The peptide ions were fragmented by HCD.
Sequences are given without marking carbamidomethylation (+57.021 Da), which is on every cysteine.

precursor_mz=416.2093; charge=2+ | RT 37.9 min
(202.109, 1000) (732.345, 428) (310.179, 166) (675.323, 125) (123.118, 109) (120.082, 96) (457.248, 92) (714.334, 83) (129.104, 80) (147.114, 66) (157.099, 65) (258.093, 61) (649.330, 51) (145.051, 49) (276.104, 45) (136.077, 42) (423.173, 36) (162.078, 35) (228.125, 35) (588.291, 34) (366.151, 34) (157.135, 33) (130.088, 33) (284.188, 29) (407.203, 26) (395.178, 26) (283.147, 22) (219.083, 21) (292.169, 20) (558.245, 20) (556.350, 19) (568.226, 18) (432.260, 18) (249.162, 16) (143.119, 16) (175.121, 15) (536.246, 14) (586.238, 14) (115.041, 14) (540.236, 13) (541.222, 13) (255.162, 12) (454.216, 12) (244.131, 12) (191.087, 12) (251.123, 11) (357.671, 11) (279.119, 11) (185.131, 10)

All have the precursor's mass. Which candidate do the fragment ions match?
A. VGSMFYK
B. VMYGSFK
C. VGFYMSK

A, peptide VGSMFYK.

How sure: 0.99
Matched peaks:
ion	m/z
y6	732.345
y2	310.179
y5	675.323
imm. F	120.082
y3	457.248
y6-H2O	714.334
a2	129.104
y1	147.114
b2	157.099
internal GSM-H2O	258.093
internal GSM	276.104
imm. Y	136.077
internal GSMF	423.173
y4	588.291
internal SMF	366.151
y1-NH3	130.088
p-H2O²⁺	407.203
internal SM	219.083
y2-H2O	292.169
b3	244.131
internal SM-CO	191.087
internal MF-CO	251.123
y6-H2O²⁺	357.671
internal MF	279.119